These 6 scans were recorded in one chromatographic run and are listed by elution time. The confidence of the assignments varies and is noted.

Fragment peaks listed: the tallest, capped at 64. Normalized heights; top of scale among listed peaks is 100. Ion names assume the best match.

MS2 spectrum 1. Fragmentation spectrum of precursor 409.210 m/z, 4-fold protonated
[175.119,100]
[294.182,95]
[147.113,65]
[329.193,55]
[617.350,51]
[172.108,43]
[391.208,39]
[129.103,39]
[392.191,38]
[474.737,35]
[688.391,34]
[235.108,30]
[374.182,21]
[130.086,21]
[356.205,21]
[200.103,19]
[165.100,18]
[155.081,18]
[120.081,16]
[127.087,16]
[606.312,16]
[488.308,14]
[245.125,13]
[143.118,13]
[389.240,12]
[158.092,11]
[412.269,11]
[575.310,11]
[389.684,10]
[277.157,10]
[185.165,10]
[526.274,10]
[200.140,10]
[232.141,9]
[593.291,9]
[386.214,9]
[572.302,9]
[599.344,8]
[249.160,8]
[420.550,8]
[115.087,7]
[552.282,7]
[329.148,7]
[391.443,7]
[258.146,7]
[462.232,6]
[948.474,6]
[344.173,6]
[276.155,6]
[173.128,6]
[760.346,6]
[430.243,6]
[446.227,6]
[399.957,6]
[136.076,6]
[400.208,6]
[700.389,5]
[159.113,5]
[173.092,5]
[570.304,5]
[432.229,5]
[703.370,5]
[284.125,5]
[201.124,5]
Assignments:
175.119  y1
329.193  y3
474.737  b9++
165.100  y3++
158.092  y1-NH3
389.684  b7++
232.141  y2
593.291  b12-H2O++
258.146  int(GSI)
948.474  b9
760.346  b7-H2O
430.243  y4
446.227  b8++
570.304  y6-H2O
284.125  int(EPG)
Ranking:
1) NHREPGSIGPGTTPGR selected as M+1, probability 0.85
Cleavages seen: 7 of 15 | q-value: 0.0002

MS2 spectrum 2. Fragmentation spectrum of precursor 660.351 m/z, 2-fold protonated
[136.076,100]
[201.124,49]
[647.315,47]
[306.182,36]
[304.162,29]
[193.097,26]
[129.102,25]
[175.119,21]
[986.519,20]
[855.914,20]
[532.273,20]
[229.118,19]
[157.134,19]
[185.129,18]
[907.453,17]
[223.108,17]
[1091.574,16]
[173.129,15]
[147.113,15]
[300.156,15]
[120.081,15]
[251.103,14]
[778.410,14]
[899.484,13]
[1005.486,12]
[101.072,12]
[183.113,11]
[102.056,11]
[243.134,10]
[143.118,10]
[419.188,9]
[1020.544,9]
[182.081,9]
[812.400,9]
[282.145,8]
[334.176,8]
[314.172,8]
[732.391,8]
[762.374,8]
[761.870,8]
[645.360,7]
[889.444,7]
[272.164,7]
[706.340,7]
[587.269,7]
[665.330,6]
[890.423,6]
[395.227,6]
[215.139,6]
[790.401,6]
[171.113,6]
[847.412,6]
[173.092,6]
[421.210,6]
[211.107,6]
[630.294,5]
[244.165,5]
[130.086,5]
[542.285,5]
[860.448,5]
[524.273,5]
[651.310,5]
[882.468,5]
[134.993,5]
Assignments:
201.124  a2
647.315  y5-H2O
129.102  y1-H2O
229.118  b2
907.453  y7
1091.574  y9
147.113  y1
300.156  b3
778.410  y6
102.056  a1
1020.544  y8
282.145  b3-H2O
314.172  int(ALE)
889.444  y7-H2O
272.164  a3
665.330  y5
890.423  y7-NH3
395.227  b4-H2O
211.107  b2-H2O
130.086  y1-NH3
542.285  b5
524.273  b5-H2O
Ranking:
1) EVALELW(ox)NTTK, probability 0.70

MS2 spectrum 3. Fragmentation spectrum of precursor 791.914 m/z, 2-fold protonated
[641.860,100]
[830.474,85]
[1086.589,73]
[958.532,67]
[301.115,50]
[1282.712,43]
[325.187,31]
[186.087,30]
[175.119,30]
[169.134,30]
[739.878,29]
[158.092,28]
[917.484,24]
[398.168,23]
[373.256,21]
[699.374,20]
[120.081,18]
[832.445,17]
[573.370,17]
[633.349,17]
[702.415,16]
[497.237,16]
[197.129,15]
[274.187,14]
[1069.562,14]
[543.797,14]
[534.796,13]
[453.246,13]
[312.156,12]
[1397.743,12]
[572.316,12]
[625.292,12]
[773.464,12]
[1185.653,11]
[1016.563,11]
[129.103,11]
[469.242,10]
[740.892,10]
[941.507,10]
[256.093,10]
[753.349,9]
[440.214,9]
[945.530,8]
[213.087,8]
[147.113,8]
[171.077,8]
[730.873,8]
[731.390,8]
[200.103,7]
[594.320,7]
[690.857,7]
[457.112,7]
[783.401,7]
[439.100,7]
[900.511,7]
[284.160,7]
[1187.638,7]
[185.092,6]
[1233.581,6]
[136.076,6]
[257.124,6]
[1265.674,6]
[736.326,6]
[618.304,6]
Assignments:
641.860  y12++
830.474  y8
1086.589  y10
958.532  y9
301.115  b3
1282.712  y12
325.187  int(PVQ)
186.087  b2
175.119  y1
169.134  int(PV-CO)
158.092  a2
398.168  b4
373.256  y3
699.374  y13++
573.370  y5
633.349  y12-NH3++
702.415  y6
497.237  b5
197.129  int(PV)
274.187  y2
1069.562  y10-NH3
543.797  y10++
534.796  y10-H2O++
453.246  int(PVQQ)
312.156  int(DPV)
1397.743  y13
625.292  b6
1185.653  y11
469.242  a5
941.507  y9-NH3
753.349  b7
440.214  int(DPVQ)
213.087  int(DP)
690.857  y13-NH3++
783.401  parent-NH3++
185.092  int(DP-CO)
257.124  int(QQ)
736.326  b7-NH3
Ranking:
1) (cam)-GADPVQQGAESIVVR, probability 0.70

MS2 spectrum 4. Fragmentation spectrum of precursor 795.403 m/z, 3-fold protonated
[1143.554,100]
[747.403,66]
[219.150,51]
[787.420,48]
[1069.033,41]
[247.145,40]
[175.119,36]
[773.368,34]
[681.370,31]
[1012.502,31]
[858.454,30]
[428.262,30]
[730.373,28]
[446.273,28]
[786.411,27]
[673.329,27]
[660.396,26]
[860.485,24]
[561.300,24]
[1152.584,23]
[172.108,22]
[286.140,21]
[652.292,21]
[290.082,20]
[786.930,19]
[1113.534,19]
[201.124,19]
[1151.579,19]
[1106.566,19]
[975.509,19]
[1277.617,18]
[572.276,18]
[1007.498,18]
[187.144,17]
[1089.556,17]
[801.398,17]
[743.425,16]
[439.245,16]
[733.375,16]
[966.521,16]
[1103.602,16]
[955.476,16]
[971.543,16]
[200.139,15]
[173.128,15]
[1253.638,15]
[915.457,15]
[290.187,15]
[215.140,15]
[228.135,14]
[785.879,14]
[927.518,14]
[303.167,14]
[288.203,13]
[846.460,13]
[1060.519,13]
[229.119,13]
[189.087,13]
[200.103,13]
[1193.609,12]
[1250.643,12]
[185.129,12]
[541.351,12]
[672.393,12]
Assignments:
747.403  y7
219.150  a2
1069.033  y20++
247.145  b2
175.119  y1
428.262  y4-H2O
730.373  y7-NH3
446.273  y4
860.485  y8
561.300  y5
286.140  int(LN(deam)G)
1106.566  b10
975.509  y9
1007.498  b9
1089.556  y10
1060.519  y20-NH3++
1193.609  b11
Ranking:
1) VFLN(deam)GRDGFVSTNDLSVDGLTR selected as M+1, probability 0.90
Cleavages seen: 11 of 21

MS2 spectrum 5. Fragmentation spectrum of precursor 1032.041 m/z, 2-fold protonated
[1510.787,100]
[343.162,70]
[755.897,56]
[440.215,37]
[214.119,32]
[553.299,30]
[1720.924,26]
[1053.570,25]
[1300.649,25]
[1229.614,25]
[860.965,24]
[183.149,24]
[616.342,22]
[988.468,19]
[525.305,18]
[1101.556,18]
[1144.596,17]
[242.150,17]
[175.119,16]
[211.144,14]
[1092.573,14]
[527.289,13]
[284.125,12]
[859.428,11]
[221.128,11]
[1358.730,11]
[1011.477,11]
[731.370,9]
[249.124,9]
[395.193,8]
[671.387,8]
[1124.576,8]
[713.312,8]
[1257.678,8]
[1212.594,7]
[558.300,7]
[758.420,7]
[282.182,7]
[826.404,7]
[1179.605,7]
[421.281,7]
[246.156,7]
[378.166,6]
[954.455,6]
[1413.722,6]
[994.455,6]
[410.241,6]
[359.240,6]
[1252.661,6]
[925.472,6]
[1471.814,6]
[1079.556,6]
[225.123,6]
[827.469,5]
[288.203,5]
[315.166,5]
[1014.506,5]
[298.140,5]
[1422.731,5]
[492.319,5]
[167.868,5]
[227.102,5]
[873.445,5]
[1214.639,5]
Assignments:
1510.787  y14
343.162  b3
755.897  y14++
440.215  b4
214.119  b2
553.299  b5
1720.924  y16
1300.649  y12
1229.614  y11
860.965  y16++
183.149  int(PL-CO)
616.342  y6
988.468  y9
525.305  a5
1101.556  y10
242.150  int(QL)
175.119  y1
211.144  int(PL)
284.125  int(GEP)
859.428  y8
731.370  y7
1212.594  y11-NH3
282.182  int(PLA)
421.281  int(PLPL)
246.156  y2
1413.722  y13
410.241  int(PLAQ)
359.240  y3
315.166  a3
492.319  int(PLPLA)
227.102  int(EP)
Ranking:
1) (cam)-VGEPLPLAQLEQDGAELAR, probability 0.75

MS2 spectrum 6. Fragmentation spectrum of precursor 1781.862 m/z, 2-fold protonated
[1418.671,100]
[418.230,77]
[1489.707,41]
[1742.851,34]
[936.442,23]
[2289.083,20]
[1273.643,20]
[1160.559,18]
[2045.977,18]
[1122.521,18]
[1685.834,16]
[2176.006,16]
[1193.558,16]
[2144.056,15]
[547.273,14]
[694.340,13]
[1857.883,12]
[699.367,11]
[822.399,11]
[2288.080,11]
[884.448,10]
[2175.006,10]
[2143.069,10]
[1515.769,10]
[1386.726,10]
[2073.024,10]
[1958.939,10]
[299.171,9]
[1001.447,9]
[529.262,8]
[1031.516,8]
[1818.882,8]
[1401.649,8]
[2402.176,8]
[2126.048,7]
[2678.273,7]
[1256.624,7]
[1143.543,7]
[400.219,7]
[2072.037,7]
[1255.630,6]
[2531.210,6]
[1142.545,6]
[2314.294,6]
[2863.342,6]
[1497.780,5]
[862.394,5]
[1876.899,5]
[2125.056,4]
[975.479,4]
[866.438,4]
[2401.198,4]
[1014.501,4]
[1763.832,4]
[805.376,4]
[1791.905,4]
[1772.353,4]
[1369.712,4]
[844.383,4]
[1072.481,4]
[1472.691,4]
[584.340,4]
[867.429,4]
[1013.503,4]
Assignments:
1418.671  y12
418.230  y4
1489.707  y13
1742.851  y16
936.442  y8
2289.083  y21 isotope
1273.643  b12
1160.559  b11
1122.521  y9
1685.834  y15
2176.006  y20 isotope
1193.558  y10
2144.056  b21 isotope
547.273  y5
694.340  y6
1857.883  y17
699.367  b7
822.399  y7
2288.080  y21
884.448  b9
2175.006  y20
2143.069  b21
1515.769  b14
1386.726  b13
1958.939  y18
299.171  b3
529.262  y5-H2O
1031.516  b10
1818.882  b17
1401.649  y12-NH3
2126.048  b21-H2O isotope
1256.624  b12-NH3
1143.543  b11-H2O isotope
400.219  y4-H2O
1255.630  b12-H2O
1142.545  b11-H2O
2125.056  b21-H2O
866.438  b9-H2O
1014.501  b10-H2O isotope
805.376  y7-NH3
1772.353  parent-NH3++
1369.712  b13-NH3
1472.691  y13-NH3
584.340  b6
867.429  b9-NH3
1013.503  b10-H2O
Ranking:
1) IGQITADGQFEILESTDGPVAPQAWNQFEPSSK selected as M+2, probability 0.99
Cleavages seen: 22 of 32 | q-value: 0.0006

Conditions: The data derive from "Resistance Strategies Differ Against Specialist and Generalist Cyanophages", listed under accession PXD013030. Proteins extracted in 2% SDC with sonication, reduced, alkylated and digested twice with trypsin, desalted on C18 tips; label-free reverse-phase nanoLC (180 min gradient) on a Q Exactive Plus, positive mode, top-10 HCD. Recorded for this sample: organism: Synechococcus; treatment: cyanophage infection. Digest: trypsin. Spectra were acquired by HCD fragmentation.